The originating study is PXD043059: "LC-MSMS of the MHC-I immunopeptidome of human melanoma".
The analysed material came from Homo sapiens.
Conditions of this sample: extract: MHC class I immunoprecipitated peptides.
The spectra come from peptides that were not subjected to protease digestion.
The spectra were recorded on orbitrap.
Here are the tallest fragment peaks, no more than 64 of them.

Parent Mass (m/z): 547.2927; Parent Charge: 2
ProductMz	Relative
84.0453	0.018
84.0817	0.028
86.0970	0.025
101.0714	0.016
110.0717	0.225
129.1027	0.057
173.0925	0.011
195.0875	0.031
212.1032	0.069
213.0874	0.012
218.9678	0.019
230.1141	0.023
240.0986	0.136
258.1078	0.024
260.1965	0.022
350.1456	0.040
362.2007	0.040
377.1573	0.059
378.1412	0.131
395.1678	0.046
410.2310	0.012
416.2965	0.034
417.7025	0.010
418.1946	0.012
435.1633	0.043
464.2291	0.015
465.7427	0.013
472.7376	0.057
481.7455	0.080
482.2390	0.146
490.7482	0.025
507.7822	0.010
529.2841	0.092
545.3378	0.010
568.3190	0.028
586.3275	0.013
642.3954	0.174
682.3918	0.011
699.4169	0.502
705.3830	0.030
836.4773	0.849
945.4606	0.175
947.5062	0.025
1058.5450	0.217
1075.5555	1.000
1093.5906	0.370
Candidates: {"QEHGPERKI": "99%"}
Modified residues: none | Mass error: +3.0 ppm | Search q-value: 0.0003 | Precursor neutral mass: 1092.571 Da
Annotation: {"836.4773": "y7", "699.4169": "y6", "110.0717": "imm(H)", "945.4606": "b8-17", "642.3954": "y5", "240.0986": "b2-18", "378.1412": "b3-17", "481.7455": "b8^2", "377.1573": "b3-18", "472.7376": "b8-18^2", "395.1678": "b3", "435.1633": "b4-17", "416.2965": "y3", "195.0875": "internal HG", "84.0817": "imm(K-17)", "947.5062": "y8-18", "86.0970": "imm(L/I)", "258.1078": "b2", "230.1141": "a2", "260.1965": "y2", "84.0453": "imm(E-18)", "101.0714": "a1", "410.2310": "y7-17^2", "682.3918": "y6-17", "417.7025": "b7^2", "545.3378": "y4"}